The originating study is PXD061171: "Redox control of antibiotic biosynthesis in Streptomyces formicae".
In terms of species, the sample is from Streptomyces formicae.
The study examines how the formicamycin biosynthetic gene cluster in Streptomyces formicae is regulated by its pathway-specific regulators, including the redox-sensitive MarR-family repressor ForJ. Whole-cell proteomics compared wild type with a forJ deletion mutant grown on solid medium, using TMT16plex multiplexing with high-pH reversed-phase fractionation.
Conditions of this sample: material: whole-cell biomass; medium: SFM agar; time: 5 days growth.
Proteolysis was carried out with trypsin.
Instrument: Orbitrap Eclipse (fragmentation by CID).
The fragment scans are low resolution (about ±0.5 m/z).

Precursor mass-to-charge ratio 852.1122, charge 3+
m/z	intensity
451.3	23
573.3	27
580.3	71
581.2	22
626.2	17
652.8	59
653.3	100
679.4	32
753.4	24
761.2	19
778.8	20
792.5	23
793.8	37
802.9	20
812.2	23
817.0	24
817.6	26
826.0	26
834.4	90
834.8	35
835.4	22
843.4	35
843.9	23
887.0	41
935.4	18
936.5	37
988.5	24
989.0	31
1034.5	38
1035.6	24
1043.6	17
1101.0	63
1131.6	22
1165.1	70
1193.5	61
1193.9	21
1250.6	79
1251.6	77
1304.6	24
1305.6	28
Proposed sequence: [TMTpro]-DC[Carbamidomethyl]LLEVSEPNDGELVEK[TMTpro]
Estimated confidence: high
Calculated monoisotopic mass: 2553.3129 Da
Explained intensity: 40%
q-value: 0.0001
Protein match: KanY protein (KY5_6795, A0A291QK33)
Position in protein: 67-83
Taxon: Streptomyces formicae
Observed mass: 2553.315 Da
Annotated peaks:
451.3	23	y1+
573.3	27	n/a
580.3	71	y2+
581.2	22	y2+ 13C
626.2	17	n/a
652.8	59	n/a
653.3	100	y9++
679.4	32	y3+
753.4	24	n/a
761.2	19	y11++
778.8	20	n/a
792.5	23	y4+
793.8	37	n/a
802.9	20	n/a
812.2	23	n/a
817.0	24	n/a
817.6	26	b12++
826.0	26	n/a
834.4	90	n/a
834.8	35	n/a
835.4	22	n/a
843.4	35	n/a
843.9	23	n/a
887.0	41	n/a
935.4	18	b5+
936.5	37	n/a
988.5	24	n/a
989.0	31	n/a
1034.5	38	b6+
1035.6	24	b6+ 13C
1043.6	17	b16-H2O++
1101.0	63	n/a
1131.6	22	n/a
1165.1	70	n/a
1193.5	61	n/a
1193.9	21	n/a
1250.6	79	b8+
1251.6	77	b8+ 13C
1304.6	24	y9+
1305.6	28	n/a